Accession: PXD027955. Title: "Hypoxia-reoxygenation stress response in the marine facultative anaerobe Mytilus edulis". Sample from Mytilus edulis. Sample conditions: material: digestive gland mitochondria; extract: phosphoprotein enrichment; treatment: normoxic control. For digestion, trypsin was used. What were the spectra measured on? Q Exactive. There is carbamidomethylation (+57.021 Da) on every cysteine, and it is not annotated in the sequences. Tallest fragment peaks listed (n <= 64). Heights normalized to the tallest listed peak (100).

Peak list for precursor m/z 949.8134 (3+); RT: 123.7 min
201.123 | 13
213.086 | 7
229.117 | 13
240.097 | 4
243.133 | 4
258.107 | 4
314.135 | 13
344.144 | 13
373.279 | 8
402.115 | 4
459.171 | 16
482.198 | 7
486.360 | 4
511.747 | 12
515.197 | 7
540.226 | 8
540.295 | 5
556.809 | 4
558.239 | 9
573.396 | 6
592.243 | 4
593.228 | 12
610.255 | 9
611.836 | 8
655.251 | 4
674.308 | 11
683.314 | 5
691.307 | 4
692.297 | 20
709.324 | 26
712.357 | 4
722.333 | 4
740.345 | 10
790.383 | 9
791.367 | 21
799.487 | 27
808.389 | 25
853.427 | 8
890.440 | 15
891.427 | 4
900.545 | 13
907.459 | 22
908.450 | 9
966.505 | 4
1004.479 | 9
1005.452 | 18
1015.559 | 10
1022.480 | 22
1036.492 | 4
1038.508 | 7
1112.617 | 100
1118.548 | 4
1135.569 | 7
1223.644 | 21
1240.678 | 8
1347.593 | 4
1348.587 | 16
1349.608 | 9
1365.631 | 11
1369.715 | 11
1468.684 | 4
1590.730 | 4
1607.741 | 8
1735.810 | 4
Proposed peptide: QESHQVVVDIDDLEQPDTPESLLLK (99%)
Modifications: none
Calculated mass: 2846.4185 Da
Precursor error: -0.1 ppm
Intensity explained: 86%
Cleavages seen: 18 of 24
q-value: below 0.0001
Residues the ladder does not order: Q1-E2, S3-H4, P19-E20, L23-K25
Annotated peaks: 201.123 -> internal SL, 213.086 -> internal PD, 229.117 -> internal DI, 240.097 -> b2-H2O, 243.133 -> internal LE, 258.107 -> b2, 314.135 -> internal PDT, 344.144 -> internal DID, 373.279 -> y3, 459.171 -> internal DIDD, 482.198 -> b4, 486.360 -> y4, 511.747 -> b9^2, 540.226 -> internal PDTPE, 556.809 -> y10^2, 573.396 -> y5, 592.243 -> b5-H2O, 593.228 -> b5-NH3, 610.255 -> b5, 611.836 -> y11-H2O^2, 674.308 -> b12-H2O^2, 683.314 -> b12^2, 691.307 -> b6-H2O, 692.297 -> b6-NH3, 709.324 -> b6, 790.383 -> b7-H2O, 791.367 -> b7-NH3, 799.487 -> y7, 808.389 -> b7, 890.440 -> b8-NH3, 900.545 -> y8, 907.459 -> b8, 1004.479 -> b9-H2O, 1005.452 -> b9-NH3, 1015.559 -> y9, 1022.480 -> b9, 1112.617 -> y10, 1118.548 -> b10-NH3, 1135.569 -> b10, 1223.644 -> y11-NH3, 1240.678 -> y11, 1348.587 -> b12-NH3, 1365.631 -> b12, 1369.715 -> y12, 1590.730 -> b14-NH3, 1607.741 -> b14, 1735.810 -> b15